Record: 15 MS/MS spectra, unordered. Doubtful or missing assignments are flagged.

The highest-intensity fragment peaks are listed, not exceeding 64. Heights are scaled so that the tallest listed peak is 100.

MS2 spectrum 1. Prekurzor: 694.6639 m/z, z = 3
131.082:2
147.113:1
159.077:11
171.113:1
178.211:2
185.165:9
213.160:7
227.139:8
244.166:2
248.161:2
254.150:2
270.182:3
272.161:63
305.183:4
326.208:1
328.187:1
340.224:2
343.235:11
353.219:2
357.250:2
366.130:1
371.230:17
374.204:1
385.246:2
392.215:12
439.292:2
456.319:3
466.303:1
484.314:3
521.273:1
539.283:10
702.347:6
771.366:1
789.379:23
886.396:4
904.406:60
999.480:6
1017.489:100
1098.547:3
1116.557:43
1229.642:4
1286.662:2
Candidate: no reliable match
Neutral mass: 2080.970 Da

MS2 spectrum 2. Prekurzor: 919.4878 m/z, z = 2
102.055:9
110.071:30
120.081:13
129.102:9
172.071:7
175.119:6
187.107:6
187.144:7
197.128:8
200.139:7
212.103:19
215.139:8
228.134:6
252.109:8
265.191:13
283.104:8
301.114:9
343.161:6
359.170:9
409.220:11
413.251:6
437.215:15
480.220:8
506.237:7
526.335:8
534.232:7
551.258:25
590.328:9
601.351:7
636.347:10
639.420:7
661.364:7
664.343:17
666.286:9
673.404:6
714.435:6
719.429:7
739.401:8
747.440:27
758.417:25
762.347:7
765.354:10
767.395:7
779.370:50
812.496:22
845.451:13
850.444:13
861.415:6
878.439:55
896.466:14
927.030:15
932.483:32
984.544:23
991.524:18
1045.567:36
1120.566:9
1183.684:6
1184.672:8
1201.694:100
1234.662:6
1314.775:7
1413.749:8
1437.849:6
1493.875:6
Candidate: IKAS[Phospho]ALDINHIRLFF
Reliability: 0.98
Neutral mass: 1836.961 Da | Order not fixed by the main ion series: I1-S4, I8-F15
What each peak is:
- imm. H, 110.07
- imm. F, 120.08
- internal-DIN, 343.16
- b4+, 480.22
- b5-NH3+, 534.23
- b5+, 551.26
- a6+, 636.35
- b6+, 664.34
- b13-H3PO4++, 714.44
- b7-NH3+, 762.35
- b7+, 779.37
- b10-H3PO4+, 1045.57
- b12-H3PO4+, 1314.78

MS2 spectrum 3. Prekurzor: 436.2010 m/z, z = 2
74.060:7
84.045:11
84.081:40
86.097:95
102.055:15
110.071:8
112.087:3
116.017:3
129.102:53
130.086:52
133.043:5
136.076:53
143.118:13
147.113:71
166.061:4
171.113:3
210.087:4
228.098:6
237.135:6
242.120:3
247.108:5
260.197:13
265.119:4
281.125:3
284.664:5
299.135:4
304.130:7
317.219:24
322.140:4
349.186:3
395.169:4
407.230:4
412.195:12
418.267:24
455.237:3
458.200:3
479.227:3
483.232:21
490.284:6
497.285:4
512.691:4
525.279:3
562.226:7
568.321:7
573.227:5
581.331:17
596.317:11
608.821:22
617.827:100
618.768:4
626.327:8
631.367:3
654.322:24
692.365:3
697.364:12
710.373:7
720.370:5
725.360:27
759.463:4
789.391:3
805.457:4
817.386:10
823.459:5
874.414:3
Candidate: GST[Phospho]QTGIK
Reliability: 0.70
Close rivals: GS[Phospho]TQTGIK 0.25
Too few site-determining ions to place the modification firmly.
Neutral mass: 870.387 Da
What each peak is (first sequence):
- imm. T, 74.06
- imm. Q-NH3, 84.05
- imm. K-NH3, 84.08
- imm. L/I, 86.10
- y1-H2O+, 129.10
- y1-NH3+, 130.09
- y1+, 147.11
- b3-H3PO4+, 228.10
- y2+, 260.20
- y3+, 317.22
- y4+, 418.27

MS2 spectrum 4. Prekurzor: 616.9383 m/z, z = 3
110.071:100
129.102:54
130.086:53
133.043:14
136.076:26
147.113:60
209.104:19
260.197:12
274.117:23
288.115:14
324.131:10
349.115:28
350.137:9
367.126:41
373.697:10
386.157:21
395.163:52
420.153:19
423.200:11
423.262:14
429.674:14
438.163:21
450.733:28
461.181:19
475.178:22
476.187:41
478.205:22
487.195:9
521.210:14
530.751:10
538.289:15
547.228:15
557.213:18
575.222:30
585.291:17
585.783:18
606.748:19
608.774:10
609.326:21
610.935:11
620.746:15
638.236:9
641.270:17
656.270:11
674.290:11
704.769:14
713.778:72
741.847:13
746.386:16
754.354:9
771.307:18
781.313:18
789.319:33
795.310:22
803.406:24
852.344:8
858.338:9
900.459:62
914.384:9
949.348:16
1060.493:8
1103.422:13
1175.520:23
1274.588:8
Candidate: no confident match
Neutral mass: 1847.793 Da

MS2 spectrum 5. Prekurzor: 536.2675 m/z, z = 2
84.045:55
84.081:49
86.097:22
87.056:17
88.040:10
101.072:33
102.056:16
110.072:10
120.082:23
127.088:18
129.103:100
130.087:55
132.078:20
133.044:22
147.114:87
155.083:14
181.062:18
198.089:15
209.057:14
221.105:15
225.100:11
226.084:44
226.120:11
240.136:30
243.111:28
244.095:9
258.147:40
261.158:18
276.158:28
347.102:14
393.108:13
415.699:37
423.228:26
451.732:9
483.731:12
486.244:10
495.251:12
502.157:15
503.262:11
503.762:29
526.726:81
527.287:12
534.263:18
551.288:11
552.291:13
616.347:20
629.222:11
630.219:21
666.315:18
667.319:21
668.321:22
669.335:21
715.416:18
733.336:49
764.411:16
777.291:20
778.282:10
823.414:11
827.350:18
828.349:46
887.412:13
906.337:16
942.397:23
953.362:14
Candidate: KDIEKT[Phospho]EK picked at isotope +1
Reliability: 0.99
Neutral mass: 1070.520 Da (M+1 peak) | Order not fixed by the main ion series: D2-E4, K5-T6
What each peak is:
- imm. E-H2O, 84.05
- imm. K-NH3, 84.08
- imm. L/I, 86.10
- imm. D, 88.04
- imm. E, 102.06
- y1-H2O+, 129.10
- y1-NH3+, 130.09
- y1+, 147.11
- b2-H2O+, 226.12
- y2-H2O+, 258.15
- y2+, 276.16
- b4+, 486.24
- y5-H3PO4+, 616.35
- y7+, 942.40

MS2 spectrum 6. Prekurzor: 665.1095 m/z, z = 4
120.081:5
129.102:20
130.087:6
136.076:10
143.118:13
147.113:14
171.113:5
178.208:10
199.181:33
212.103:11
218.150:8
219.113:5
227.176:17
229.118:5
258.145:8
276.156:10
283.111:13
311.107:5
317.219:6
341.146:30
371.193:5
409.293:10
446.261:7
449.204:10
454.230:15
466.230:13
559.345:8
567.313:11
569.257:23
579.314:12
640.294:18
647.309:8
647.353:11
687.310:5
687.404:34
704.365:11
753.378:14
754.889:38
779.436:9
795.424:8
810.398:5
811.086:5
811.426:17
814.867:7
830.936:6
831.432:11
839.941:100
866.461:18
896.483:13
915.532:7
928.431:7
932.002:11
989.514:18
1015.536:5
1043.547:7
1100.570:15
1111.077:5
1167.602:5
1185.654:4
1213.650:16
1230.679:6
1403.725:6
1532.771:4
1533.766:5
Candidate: no confident match
Neutral mass: 2656.409 Da

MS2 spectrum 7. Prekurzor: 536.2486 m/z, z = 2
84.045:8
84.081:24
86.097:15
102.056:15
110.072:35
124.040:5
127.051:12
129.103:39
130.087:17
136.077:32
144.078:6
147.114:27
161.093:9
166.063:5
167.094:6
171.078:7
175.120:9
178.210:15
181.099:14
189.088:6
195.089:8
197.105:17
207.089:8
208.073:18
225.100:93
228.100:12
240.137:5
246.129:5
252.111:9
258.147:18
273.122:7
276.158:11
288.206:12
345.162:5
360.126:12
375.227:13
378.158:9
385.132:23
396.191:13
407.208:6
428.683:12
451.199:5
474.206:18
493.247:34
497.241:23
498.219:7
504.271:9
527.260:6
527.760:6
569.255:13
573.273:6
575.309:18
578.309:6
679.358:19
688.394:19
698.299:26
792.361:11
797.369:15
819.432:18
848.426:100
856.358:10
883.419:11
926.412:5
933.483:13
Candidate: unknown
Neutral mass: 1070.483 Da

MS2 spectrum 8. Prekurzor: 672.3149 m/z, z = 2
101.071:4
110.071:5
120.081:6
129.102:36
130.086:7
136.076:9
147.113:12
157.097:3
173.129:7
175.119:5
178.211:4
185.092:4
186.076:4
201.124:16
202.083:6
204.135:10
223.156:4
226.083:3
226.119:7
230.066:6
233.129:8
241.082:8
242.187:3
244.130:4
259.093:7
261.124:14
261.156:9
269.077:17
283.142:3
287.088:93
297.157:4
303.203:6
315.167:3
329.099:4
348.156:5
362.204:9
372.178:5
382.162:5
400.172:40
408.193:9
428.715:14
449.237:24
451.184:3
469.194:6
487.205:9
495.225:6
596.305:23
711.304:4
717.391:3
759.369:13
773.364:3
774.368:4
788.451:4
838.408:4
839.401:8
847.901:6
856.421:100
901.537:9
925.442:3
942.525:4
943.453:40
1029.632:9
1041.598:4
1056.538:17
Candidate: unassigned
Neutral mass: 1342.615 Da

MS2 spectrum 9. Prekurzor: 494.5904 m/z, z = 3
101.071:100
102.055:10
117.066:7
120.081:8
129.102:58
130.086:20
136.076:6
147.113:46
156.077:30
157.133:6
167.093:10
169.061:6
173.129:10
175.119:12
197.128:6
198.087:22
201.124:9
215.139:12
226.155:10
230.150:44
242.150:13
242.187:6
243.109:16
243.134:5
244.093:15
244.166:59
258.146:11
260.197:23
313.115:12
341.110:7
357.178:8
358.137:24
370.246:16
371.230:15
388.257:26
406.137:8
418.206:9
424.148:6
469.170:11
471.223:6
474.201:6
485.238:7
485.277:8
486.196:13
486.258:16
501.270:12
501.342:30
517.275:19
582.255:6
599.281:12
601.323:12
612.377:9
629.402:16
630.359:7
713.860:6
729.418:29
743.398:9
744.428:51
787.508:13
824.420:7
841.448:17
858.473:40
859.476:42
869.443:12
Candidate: no reliable match
Neutral mass: 1480.749 Da

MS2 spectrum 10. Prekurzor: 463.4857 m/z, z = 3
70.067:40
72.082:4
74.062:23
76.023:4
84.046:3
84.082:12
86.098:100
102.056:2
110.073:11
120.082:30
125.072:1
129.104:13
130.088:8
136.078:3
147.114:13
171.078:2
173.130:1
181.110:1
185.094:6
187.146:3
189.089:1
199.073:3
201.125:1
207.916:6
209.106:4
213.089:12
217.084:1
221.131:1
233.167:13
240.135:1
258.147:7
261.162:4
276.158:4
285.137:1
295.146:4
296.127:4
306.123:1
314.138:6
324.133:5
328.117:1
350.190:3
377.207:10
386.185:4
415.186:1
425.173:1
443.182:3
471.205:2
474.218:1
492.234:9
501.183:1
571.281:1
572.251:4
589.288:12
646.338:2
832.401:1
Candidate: not identified
Neutral mass: 1387.435 Da

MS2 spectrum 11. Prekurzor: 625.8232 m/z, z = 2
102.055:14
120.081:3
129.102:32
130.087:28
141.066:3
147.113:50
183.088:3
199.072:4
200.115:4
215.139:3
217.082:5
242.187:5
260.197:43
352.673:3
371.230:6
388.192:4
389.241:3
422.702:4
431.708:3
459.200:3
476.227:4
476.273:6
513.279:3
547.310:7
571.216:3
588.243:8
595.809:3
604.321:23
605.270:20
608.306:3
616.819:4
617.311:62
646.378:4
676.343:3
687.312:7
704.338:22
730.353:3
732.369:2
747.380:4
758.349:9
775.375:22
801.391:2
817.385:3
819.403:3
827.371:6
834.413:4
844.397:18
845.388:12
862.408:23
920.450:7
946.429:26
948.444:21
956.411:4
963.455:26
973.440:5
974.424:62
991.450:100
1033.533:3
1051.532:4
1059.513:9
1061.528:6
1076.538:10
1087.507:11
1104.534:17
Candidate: unidentified
Neutral mass: 1249.632 Da

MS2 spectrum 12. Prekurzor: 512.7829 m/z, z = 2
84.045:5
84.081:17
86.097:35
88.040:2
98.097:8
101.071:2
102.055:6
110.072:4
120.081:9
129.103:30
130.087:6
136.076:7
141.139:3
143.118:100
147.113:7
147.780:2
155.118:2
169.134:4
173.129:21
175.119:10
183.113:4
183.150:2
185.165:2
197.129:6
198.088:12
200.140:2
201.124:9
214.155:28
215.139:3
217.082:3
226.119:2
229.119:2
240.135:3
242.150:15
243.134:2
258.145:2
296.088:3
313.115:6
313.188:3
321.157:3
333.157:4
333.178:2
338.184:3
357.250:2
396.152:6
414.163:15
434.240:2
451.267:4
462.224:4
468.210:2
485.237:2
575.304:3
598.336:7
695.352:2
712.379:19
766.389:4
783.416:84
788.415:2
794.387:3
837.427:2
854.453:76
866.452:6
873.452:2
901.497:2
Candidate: no reliable match
Neutral mass: 1023.551 Da

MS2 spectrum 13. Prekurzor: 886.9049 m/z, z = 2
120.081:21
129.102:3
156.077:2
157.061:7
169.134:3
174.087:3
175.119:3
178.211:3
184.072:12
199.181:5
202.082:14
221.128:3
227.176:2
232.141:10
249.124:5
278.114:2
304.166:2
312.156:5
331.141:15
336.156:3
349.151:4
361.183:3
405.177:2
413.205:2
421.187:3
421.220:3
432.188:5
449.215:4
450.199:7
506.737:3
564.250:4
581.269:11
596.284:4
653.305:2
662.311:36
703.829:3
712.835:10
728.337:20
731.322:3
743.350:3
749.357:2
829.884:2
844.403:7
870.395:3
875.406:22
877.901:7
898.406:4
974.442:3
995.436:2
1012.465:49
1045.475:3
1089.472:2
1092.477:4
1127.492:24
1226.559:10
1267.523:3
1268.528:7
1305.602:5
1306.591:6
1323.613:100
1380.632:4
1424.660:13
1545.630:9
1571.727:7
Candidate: no peptide assigned
Neutral mass: 1771.795 Da

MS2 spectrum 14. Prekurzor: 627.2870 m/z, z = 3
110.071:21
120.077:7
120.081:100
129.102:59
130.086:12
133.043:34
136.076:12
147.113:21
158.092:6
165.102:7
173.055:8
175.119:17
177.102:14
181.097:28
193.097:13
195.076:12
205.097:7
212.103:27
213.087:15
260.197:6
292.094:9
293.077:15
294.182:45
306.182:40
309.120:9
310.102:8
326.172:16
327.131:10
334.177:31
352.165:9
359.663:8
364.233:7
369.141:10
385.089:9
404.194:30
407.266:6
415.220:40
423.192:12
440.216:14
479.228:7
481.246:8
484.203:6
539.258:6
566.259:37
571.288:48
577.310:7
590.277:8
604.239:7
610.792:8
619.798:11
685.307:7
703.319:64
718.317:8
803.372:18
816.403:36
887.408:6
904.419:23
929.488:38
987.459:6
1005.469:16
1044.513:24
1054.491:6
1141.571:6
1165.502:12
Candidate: unidentified
Neutral mass: 1878.839 Da

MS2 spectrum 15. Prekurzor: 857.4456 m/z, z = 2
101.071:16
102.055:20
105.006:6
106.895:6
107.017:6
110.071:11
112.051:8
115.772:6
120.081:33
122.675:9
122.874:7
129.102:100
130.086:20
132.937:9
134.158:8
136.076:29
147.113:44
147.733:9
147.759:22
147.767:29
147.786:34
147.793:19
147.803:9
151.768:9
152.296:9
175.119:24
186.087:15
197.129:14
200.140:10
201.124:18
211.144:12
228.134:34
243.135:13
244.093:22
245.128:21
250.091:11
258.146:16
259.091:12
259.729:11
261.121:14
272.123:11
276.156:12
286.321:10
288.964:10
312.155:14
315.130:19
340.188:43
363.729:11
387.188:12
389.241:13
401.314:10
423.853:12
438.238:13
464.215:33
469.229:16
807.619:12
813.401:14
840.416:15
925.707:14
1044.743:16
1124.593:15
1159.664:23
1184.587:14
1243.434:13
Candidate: no confident match
Neutral mass: 1712.877 Da

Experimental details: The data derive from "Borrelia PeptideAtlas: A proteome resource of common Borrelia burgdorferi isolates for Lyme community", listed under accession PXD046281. The sample under study is from Borreliella burgdorferi. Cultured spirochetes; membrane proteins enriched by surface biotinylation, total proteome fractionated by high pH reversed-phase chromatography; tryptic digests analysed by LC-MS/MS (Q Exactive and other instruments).